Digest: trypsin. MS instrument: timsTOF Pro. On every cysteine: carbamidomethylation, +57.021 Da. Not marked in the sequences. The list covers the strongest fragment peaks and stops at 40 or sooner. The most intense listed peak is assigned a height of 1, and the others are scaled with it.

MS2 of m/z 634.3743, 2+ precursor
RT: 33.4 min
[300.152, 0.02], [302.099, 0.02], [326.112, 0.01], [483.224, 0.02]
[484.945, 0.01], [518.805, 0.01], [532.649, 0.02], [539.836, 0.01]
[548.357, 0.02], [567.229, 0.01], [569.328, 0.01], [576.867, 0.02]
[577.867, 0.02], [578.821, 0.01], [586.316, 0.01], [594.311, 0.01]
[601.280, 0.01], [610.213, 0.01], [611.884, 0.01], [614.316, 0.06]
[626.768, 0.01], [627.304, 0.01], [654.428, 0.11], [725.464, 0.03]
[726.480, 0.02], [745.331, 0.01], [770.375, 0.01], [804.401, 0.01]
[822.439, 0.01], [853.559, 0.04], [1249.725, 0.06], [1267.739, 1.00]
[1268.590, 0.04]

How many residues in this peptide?
The peptide is 12 residues long.

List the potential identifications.
N(+0.98)GELKAPIVIGR (98%)

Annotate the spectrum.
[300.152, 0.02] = none, [302.099, 0.02] = b3, [326.112, 0.01] = none, [483.224, 0.02] = none
[484.945, 0.01] = none, [518.805, 0.01] = b10(2+), [532.649, 0.02] = none, [539.836, 0.01] = y10-NH3(2+)
[548.357, 0.02] = y10(2+), [567.229, 0.01] = none, [569.328, 0.01] = none, [576.867, 0.02] = y11(2+)
[577.867, 0.02] = none, [578.821, 0.01] = none, [586.316, 0.01] = a6, [594.311, 0.01] = none
[601.280, 0.01] = none, [610.213, 0.01] = none, [611.884, 0.01] = none, [614.316, 0.06] = b6
[626.768, 0.01] = none, [627.304, 0.01] = none, [654.428, 0.11] = y6, [725.464, 0.03] = y7
[726.480, 0.02] = none, [745.331, 0.01] = none, [770.375, 0.01] = none, [804.401, 0.01] = none
[822.439, 0.01] = none, [853.559, 0.04] = y8, [1249.725, 0.06] = none, [1267.739, 1.00] = parent
[1268.590, 0.04] = none

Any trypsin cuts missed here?
The chain stayed uncut after K5, which makes 1.

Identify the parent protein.
Urocanate hydratase (hutU, Q579F0), residues 430 to 441.

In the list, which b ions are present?
b3, b6 and b10.

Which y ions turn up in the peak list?
y6, y7, y8, y10 and y11.